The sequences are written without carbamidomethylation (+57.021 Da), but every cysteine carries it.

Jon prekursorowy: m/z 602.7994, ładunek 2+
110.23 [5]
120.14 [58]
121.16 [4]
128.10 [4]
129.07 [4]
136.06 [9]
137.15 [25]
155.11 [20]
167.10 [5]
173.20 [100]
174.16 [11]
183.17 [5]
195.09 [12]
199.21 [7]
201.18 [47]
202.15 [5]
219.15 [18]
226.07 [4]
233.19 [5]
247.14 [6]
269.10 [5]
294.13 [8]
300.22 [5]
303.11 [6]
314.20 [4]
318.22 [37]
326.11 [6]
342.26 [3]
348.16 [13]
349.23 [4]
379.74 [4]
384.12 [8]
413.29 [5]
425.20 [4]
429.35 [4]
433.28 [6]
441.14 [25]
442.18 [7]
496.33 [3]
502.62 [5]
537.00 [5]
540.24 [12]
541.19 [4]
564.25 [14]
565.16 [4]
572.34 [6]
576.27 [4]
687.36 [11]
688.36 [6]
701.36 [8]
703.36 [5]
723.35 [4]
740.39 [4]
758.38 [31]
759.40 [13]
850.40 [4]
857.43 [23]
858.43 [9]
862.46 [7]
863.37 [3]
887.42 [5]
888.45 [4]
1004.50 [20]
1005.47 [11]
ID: SLFVGHMDYK[Label:13C(6)15N(2)], probability 99%
Mods: a heavy SILAC label on K10; Chemical formula: C49[13C]6H81N11[15N]2O15S; Error: +0.4 ppm; Intensity explained: 65%; Protein's organism: Homo sapiens; Measured neutral mass: 1203.584 Da
Fragment annotation: {"155.11": "y1", "318.22": "y2", "433.28": "y3", "564.25": "y4", "701.36": "y5", "758.38": "y6", "379.74": "y6(2+)", "857.43": "y7", "1004.50": "y8", "201.18": "b2", "348.16": "b3", "887.42": "b8", "137.15": "y1-H2O", "300.22": "y2-H2O", "740.39": "y6-H2O", "183.17": "b2-H2O", "173.20": "a2", "110.23": "H immonium", "120.14": "F immonium", "136.06": "Y immonium", "565.16": "y4 iso1", "759.40": "y6 iso1", "858.43": "y7 iso1", "1005.47": "y8 iso1"}

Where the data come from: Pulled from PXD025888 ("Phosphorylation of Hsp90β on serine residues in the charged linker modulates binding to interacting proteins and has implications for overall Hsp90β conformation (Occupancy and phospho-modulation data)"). Taxonomy: Homo sapiens. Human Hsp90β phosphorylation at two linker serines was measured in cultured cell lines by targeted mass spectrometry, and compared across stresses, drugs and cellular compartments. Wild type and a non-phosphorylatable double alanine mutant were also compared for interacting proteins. Spectra were acquired on Orbitrap Fusion. Low-resolution MS/MS; allow 0.5 m/z on fragment masses.